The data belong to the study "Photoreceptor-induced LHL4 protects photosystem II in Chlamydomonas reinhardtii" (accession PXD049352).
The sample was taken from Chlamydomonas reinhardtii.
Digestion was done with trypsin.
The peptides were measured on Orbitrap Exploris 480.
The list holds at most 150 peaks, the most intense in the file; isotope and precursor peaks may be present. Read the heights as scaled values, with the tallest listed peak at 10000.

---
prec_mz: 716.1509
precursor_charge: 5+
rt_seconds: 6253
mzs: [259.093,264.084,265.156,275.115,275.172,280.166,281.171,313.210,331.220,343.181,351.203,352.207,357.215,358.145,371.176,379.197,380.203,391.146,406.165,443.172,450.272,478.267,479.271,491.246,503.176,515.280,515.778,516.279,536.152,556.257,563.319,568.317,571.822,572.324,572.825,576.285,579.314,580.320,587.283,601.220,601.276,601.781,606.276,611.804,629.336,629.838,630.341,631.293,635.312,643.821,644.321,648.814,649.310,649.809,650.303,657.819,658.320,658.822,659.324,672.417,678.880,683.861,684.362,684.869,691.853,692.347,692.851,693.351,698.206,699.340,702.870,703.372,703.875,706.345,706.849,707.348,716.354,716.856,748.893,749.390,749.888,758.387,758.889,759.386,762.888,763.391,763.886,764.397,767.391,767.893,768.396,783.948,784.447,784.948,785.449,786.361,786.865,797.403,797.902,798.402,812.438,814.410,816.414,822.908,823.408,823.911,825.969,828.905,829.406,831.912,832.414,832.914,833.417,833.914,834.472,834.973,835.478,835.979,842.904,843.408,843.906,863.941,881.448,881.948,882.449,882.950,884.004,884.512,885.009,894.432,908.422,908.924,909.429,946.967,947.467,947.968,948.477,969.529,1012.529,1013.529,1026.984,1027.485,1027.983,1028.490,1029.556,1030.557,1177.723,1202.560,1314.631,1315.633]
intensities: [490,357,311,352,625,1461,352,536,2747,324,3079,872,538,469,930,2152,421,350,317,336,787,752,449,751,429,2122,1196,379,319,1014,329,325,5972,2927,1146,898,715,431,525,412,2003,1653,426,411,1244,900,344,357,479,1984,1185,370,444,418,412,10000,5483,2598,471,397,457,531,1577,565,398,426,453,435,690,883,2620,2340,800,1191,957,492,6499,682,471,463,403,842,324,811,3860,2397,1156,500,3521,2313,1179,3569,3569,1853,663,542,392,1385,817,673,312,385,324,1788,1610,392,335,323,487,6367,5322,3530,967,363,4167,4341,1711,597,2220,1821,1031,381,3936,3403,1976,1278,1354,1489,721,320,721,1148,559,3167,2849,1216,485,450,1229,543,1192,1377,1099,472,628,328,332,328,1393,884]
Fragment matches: 259.093 internal-EE, 280.166 y(4) 2+, 313.210 y(2)-H2O, 331.220 y(2), 357.215 b(3), 358.145 internal-PME, 371.176 internal-PLC(cam), 391.146 internal-C(cam)MV, 406.165 internal-EEF, 443.172 internal-PC(cam)GGA, 515.280 y(8) 2+, 515.778 y(8) 2+ iso1, 516.279 y(8) 2+ iso2, 556.257 internal-PC(cam)GGAI, 571.822 y(9) 2+, 572.324 y(9) 2+ iso1, 572.825 y(9) 2+ iso2, 601.276 b(11) 2+, 601.781 b(11) 2+ iso1, 629.336 y(10) 2+, 629.838 y(10) 2+ iso1, 630.341 y(10) 2+ iso2, 631.293 b(5), 648.814 b(12)-H2O 2+, 649.310 b(12)-NH3 2+, 649.809 b(12)-NH3 2+ iso1, 657.819 b(12) 2+, 658.320 b(12) 2+ iso1, 658.822 b(12) 2+ iso2, 659.324 b(12) 2+ iso3, 672.417 y(5), 699.340 internal-PMEIID, 702.870 y(11) 2+, 703.372 y(11) 2+ iso1, 703.875 y(11) 2+ iso2, 706.345 b(13) 2+, 706.849 b(13) 2+ iso1, 707.348 b(13) 2+ iso2, 758.387 y(12)-H2O 2+, 758.889 y(12)-H2O 2+ iso1, 762.888 b(14) 2+, 763.391 b(14) 2+ iso1, 763.886 b(14) 2+ iso2, 767.391 y(12) 2+, 767.893 y(12) 2+ iso1, 768.396 y(12) 2+ iso2, 816.414 y(20) 3+, 822.908 y(13)-H2O 2+, 823.408 y(13)-H2O 2+ iso1, 823.911 y(13)-H2O 2+ iso2, 831.912 y(13) 2+, 832.414 y(13) 2+ iso1, 832.914 y(13) 2+ iso2, 833.417 y(13) 2+ iso3, 842.904 b(15) 2+, 843.408 b(15) 2+ iso1, 843.906 b(15) 2+ iso2, 881.448 y(14) 2+, 881.948 y(14) 2+ iso1, 882.449 y(14) 2+ iso2, 882.950 y(14) 2+ iso3, 908.422 b(16) 2+, 908.924 b(16) 2+ iso1, 909.429 b(16) 2+ iso2, 946.967 y(15) 2+, 947.467 y(15) 2+ iso1, 947.968 y(15) 2+ iso2, 948.477 y(15) 2+ iso3, 1012.529 y(8)-NH3, 1013.529 y(8)-NH3 iso1, 1026.984 y(16) 2+, 1027.485 y(16) 2+ iso1, 1027.983 y(16) 2+ iso2, 1028.490 y(16) 2+ iso3, 1029.556 y(8), 1030.557 y(8) iso1, 1314.631 b(12), 1315.633 b(12) iso1
Interpretation: KLDNC(cam)KPC(cam)GGAIPLC(cam)MVEEFDLPMEIIDRR (0.99)
Mods: carbamidomethylation on C5, carbamidomethylation on C8 and carbamidomethylation on C15 | Molecular formula: C152H250N42O47S5 | Intensity explained: 66% | Bonds covered: 18 of 29 | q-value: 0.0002 | Protein match: Geranylgeranyl diphosphate reductase, chloroplastic (CHLRE_01g050950v5, A8HNE8) | Species: Chlamydomonas reinhardtii | Observed mass: 3575.718 Da